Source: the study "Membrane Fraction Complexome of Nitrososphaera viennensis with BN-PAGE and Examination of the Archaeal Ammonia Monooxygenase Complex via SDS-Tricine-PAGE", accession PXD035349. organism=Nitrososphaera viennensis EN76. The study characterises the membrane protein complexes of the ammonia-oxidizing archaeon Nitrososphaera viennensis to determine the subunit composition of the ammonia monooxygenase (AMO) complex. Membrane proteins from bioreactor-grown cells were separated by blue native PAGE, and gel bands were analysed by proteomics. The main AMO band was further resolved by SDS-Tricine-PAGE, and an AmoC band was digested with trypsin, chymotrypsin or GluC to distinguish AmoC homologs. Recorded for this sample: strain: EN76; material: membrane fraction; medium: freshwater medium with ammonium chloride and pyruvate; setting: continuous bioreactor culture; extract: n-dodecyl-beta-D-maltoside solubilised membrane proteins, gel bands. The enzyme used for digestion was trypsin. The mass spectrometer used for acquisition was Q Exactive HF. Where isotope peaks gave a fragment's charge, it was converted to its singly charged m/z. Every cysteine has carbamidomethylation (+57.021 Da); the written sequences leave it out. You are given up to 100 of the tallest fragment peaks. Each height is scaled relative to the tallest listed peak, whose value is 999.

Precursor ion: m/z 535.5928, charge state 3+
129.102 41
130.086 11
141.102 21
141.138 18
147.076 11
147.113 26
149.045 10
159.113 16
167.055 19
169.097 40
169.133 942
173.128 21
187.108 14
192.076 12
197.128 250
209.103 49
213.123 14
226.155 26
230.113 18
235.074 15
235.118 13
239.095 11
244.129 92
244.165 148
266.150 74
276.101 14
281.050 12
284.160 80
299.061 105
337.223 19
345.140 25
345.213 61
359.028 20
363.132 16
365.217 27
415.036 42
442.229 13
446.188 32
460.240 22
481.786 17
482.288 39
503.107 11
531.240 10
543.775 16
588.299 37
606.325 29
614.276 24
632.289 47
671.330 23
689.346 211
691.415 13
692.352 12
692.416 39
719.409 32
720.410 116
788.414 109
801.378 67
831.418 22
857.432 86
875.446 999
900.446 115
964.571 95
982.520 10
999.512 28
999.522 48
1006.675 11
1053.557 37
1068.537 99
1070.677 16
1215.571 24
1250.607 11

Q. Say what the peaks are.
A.
147.08  y2+
244.13  y3+
209.10  b2+
801.38  b7+
900.45  b8+
999.51  b9+
543.78  b10++
1068.54  b10-H2O+
1215.57  b11-H2O+
363.13  int(SM[Oxidation]Q)
692.35  int(PHTWAV)

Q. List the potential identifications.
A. AHPHTWAVVSM[Oxidation]QPAG, probability 0.99

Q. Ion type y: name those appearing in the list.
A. y2 and y3.

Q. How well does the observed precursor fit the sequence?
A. Calc. m/z 535.5928, error 0.0 ppm.

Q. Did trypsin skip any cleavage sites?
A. There are none.